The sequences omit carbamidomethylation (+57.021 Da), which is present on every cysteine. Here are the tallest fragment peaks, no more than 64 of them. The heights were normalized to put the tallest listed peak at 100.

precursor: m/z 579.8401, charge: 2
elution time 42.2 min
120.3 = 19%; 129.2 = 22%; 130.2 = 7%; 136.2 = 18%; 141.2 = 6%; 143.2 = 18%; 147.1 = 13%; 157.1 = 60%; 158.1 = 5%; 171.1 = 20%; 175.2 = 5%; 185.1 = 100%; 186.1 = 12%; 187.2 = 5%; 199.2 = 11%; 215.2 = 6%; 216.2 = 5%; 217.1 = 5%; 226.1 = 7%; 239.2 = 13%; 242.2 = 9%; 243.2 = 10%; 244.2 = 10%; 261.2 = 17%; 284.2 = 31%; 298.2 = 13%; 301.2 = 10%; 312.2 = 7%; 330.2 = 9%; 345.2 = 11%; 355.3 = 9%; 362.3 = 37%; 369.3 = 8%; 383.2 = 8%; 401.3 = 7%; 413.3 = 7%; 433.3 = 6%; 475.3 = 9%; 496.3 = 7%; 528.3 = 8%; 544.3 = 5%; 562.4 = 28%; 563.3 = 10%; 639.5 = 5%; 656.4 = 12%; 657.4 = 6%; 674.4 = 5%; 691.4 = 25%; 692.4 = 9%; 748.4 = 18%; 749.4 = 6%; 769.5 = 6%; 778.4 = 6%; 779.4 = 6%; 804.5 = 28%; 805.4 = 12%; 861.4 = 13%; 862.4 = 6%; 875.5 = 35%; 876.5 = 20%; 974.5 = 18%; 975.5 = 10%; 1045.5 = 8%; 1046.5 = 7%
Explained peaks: none
Candidates: no reliable match
Measured neutral mass: 1157.666 Da

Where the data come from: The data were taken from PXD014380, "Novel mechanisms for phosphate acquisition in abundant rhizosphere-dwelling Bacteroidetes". Sample from Flavobacterium sp. 316. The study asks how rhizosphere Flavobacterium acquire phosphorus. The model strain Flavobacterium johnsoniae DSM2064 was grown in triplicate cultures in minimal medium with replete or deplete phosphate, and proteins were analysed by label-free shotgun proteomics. Recorded for this sample: strain: DSM2064 (UW101); treatment: phosphate deplete; dose: 50 µM KH2PO4; medium: Minimal A medium with glucose. The peptides come from proteins digested with trypsin. Instrument: Orbitrap Fusion ETD. Fragment tolerance: 0.5 m/z.